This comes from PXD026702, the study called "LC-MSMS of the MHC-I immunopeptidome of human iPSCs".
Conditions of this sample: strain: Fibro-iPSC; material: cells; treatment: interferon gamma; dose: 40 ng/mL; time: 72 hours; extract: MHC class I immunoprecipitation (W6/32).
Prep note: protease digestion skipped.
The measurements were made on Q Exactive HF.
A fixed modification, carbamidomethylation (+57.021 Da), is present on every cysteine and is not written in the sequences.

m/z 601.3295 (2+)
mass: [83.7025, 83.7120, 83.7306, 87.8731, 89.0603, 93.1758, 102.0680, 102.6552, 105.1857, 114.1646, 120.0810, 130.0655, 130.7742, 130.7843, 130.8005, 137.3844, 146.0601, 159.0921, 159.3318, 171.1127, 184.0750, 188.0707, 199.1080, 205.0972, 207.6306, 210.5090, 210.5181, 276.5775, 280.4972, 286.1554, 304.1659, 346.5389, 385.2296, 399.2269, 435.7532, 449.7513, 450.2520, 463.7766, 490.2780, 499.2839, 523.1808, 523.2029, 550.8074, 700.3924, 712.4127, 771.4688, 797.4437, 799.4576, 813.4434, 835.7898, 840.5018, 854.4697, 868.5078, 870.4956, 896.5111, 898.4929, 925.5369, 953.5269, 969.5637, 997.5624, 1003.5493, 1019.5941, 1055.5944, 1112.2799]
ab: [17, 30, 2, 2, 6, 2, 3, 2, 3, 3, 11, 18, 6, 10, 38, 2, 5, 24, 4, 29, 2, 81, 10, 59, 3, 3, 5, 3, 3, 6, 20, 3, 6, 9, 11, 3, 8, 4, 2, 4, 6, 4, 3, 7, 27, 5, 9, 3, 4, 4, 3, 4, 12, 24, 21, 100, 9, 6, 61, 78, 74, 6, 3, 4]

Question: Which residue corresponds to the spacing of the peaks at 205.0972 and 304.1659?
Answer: With a residue mass of 99.0684, valine (V) matches the gap of 99.0687.

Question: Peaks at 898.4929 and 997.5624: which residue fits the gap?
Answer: Gap of 99.0695 observed, consistent with residue mass 99.0684 for valine (V).

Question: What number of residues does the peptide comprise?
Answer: Residues: 9.

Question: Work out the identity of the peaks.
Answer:
mz,ion
120.0810,imm. F
159.0921,imm. W
171.1127,a2
199.1080,b2
205.0972,y1
286.1554,y2-H2O
304.1659,y2
449.7513,b7++
490.2780,b8-H2O++
499.2839,b8++
550.8074,y8++
700.3924,PRLFW internal
712.4127,b6
797.4437,PPRLFW internal
799.4576,PRLFWV internal
870.4956,a7
898.4929,b7
969.5637,a8
997.5624,b8
1003.5493,y7

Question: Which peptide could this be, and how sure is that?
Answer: TPPRLFWVW - 99%

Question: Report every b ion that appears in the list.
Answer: b2, b6, b7 and b8.